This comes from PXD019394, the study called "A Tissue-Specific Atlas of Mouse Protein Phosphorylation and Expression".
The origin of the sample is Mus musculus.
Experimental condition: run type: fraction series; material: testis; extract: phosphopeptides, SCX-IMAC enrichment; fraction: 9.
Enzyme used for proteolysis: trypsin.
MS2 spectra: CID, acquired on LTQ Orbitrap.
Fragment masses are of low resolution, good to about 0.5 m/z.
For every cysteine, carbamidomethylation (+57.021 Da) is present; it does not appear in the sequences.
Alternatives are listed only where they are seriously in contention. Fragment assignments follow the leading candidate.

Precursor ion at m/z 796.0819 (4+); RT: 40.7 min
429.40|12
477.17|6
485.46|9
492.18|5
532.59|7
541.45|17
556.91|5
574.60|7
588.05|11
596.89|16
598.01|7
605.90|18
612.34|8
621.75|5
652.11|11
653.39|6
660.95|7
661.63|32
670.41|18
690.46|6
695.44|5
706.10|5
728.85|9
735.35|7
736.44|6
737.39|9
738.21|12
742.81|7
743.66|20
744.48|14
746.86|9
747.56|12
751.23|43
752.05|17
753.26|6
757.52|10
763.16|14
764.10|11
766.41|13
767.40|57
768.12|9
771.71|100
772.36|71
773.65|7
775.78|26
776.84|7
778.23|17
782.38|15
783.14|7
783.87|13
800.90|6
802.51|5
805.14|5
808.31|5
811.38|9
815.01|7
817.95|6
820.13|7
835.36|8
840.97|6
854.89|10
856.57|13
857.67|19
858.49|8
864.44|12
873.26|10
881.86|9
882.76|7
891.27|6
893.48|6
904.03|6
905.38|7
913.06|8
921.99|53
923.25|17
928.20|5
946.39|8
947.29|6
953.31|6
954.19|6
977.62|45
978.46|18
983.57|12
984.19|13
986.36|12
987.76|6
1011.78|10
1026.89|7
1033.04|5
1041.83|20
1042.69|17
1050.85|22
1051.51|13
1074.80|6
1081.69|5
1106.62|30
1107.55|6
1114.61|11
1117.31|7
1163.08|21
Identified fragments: b9(2+) at 541.45, b10-H3PO4(2+) at 556.91, y5 at 574.60, b10(2+) at 605.90, b6-H3PO4 at 653.39, y6 at 661.63, b11(2+) at 670.41, b13-H3PO4(2+) or y7-NH3 at 743.66, y13-H3PO4(2+) or b6 at 751.23, prec-H3PO4(4+) at 771.71, y8 at 857.67, y8 13C at 858.49, y15-H3PO4(2+) at 873.26, y15(2+) at 921.99, y16-H2O(2+) or b24-H2O(3+) at 977.62, b9-H3PO4 or b24(3+) at 983.57, b9 at 1081.69
Suggested sequence: NVRS[Phospho]DVSDQEEDEES[Phospho]ERCPVSINLSK (confidence 80%); else NVRSDVS[Phospho]DQEEDEES[Phospho]ERCPVSINLSK (confidence 10%)
Source protein: Pericentriolar material 1 protein (Pcm1, Q9R0L6); Position in protein: 1763-1788; Protein's organism: Mus musculus; Measured neutral mass: 3180.298 Da